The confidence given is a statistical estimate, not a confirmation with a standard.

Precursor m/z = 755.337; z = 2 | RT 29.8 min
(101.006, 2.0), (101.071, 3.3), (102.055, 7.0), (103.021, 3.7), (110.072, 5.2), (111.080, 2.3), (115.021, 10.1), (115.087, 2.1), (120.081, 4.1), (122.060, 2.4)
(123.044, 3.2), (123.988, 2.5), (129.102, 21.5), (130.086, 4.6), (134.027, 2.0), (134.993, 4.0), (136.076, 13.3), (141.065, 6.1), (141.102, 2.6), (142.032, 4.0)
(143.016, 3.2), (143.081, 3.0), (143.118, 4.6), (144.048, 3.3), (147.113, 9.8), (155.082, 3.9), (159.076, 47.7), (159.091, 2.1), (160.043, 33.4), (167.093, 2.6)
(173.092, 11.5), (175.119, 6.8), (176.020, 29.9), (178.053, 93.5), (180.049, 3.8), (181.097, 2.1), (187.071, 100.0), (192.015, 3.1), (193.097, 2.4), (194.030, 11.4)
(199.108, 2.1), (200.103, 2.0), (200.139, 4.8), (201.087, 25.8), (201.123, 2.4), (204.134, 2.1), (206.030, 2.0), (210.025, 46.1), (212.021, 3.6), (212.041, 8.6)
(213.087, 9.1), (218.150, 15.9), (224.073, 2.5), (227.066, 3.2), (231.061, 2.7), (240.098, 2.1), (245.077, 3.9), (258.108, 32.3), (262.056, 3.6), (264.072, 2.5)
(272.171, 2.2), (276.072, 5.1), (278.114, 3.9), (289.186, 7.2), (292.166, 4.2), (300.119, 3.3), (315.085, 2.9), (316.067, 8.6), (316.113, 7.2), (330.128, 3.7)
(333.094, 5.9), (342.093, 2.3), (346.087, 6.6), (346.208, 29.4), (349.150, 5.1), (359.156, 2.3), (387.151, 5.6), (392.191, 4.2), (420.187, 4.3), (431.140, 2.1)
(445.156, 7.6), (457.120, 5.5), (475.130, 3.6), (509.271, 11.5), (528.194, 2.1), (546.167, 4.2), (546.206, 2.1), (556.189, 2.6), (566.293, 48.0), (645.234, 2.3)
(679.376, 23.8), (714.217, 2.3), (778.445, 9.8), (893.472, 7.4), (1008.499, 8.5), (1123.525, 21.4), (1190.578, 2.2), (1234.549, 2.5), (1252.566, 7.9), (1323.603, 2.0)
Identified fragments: 102.055 -> imm. E, 115.087 -> int(AA-CO), 129.102 -> y1-H2O, 130.086 -> y1-NH3, 136.076 -> imm. Y, 143.081 -> int(AA), 147.113 -> y1, 159.076 -> a2, 173.092 -> int(AE-CO), 187.071 -> b2, 200.103 -> int(GAA), 200.139 -> y2-H2O, 201.087 -> int(AE), 201.123 -> y2-NH3, 218.150 -> y2, 227.066 -> int(ED-H2O), 231.061 -> int(DD), 240.098 -> b3-H2O, 245.077 -> int(ED), 258.108 -> b3, 278.114 -> int(GYG), 289.186 -> y3, 316.113 -> int(AED), 330.128 -> int(DDV), 346.087 -> int(DDD), 346.208 -> y4, 349.150 -> int(GYGA), 359.156 -> a4, 387.151 -> b4, 431.140 -> int(AEDD), 445.156 -> int(DDDV), 475.130 -> int(EDDD), 509.271 -> y5, 566.293 -> y6, 679.376 -> y7, 714.217 -> b7-H2O, 778.445 -> y8, 893.472 -> y9, 1008.499 -> y10, 1123.525 -> y11, 1234.549 -> y12-H2O, 1252.566 -> y12, 1323.603 -> y13
Best candidate: DAAEDDDVIGYGAAK
Assignment confidence: 99%
Other candidates: none close
PTMs: none | Calculated mass: 1508.6631 Da | Backbone bonds with an ion: 13 of 14 | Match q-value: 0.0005 | Protein match: Uncharacterized protein (BOX15_Mlig032554g6, A0A267H4V9) | Species: Macrostomum lignano | Precursor neutral mass: 1508.659 Da | Stretches of unproven order: D1-A2

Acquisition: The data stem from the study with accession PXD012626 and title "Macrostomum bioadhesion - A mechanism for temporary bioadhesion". Sample species: Macrostomum lignano. Recorded for this sample: strain: DV1; material: adhesive footprints. Cleavage enzyme: trypsin. The spectra come from Q Exactive, and fragmentation was by HCD.